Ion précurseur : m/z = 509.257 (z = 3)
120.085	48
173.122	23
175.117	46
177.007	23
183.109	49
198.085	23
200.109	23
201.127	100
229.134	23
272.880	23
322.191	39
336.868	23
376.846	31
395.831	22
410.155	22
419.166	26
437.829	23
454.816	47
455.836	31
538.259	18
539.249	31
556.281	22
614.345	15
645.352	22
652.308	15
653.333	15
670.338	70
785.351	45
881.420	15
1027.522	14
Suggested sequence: DLAQSLLDNSFFR
Probability: 0.90
Modified residues: none | Calculated monoisotopic mass: 1524.7573 Da | Matched intensity: 41% | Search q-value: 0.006 | Species: Corynebacterium glutamicum | Order not shown by the fragments: D1-L7, S10-F11
Identified fragments: a2 (201.127), y5 (670.338), y1 (175.117), y6 (785.351), y2 (322.191), y4-NH3 (539.249), y4 (556.281), y5-H2O (652.308), y7-NH3 (881.420)

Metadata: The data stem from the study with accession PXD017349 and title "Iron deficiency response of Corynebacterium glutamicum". Sampled organism(s): Corynebacterium glutamicum ATCC 13032. Sample details: strain: ATCC 13032; genotype: wild type; material: cells; medium: glucose minimal medium; time: late exponential phase; treatment: regular iron; dose: 36 µM iron. The digest was prepared with trypsin. What were the spectra measured on? TripleTOF 6600.